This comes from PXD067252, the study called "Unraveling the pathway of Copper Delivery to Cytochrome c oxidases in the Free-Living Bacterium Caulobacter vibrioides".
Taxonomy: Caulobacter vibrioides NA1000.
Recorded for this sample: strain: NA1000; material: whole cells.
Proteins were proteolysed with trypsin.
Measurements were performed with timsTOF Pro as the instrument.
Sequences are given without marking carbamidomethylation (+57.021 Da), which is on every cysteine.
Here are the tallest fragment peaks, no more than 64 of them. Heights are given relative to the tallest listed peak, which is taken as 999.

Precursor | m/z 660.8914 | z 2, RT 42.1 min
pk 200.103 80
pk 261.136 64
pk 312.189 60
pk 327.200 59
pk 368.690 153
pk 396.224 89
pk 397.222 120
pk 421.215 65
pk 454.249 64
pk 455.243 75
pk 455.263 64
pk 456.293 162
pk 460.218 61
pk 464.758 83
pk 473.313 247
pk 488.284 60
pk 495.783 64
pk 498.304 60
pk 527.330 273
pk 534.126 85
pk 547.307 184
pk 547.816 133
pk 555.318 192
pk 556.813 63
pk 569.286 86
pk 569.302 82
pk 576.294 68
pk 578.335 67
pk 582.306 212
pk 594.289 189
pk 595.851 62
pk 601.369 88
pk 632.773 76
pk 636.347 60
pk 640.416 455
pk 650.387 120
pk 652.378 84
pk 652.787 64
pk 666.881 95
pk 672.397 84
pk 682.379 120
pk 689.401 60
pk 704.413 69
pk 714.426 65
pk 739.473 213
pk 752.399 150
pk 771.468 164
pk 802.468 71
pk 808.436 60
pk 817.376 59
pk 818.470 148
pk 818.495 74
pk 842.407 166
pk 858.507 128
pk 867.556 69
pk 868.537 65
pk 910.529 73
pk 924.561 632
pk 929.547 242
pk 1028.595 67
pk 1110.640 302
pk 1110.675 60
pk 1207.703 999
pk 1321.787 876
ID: LPWGQVLAPAIR, 99%
PTMs: none | Elemental formula: C63H101N17O14 | Calculated mass: 1319.7714 Da | Matched intensity: 40% | Protein's organism: Caulobacter vibrioides | Neutral mass: 1319.768 Da | Order not fixed by the main ion series: P9-R12
Marked peaks: 1207.703 y(11), 924.561 y(9), 640.416 y(6), 1110.640 y(10), 527.330 y(5), 739.473 y(7), 582.306 b(5), 547.307 y(10)-NH3++, 456.293 y(4), 397.222 b(3), 652.378 prec-NH3++, 867.556 y(8), 454.249 b(4)
Probably co-isolated: FTTGAVGHALVASVAQVNLK/3 at m/z 661.70, with 601.369 y(5), 771.468 y(7), 858.507 y(8), 929.547 y(9)